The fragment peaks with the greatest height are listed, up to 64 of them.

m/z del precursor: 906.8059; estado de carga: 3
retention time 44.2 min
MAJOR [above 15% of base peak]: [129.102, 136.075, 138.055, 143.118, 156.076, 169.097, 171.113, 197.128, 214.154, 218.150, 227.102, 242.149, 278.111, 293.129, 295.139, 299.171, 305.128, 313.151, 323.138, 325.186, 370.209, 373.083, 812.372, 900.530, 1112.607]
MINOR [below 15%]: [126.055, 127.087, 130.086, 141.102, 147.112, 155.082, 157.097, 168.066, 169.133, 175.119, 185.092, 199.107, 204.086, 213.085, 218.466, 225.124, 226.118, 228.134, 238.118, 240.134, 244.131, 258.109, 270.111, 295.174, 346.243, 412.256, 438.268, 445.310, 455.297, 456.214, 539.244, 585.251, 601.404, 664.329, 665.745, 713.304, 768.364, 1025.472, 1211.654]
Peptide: GIQIAPSQPETQEQVPDGQNGVVKAK
Posterior probability: 0.90
PTMs: none
Error: -0.9 ppm
Neutral mass: 2717.396 Da
Order not fixed by the main ion series: G1-I2, A5-V15, P16-D17, G18-N20, G21-V22
Peak annotations:
* 299.171 = b3
* 1112.607 = y11
* 129.102 = y1-H2O
* 143.118 = a2
* 171.113 = b2
* 900.530 = y9
* 295.139 = internal PSQ-H2O
* 313.151 = internal PSQ
* 218.150 = y2
* 370.209 = internal NGVV
* 325.186 = internal QVP
* 412.256 = b4
* 346.243 = y3
* 585.251 = internal PETQE
* 445.310 = y4
* 539.244 = internal PSQPE
* 147.112 = y1
* 601.404 = y6
* 130.086 = y1-NH3

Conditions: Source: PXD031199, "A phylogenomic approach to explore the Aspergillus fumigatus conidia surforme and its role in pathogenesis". Recorded for this sample: material: conidial surface peptides (trypsin shaving); medium: potato dextrose agar. The protease here was trypsin. Acquisition instrument: Q Exactive HF.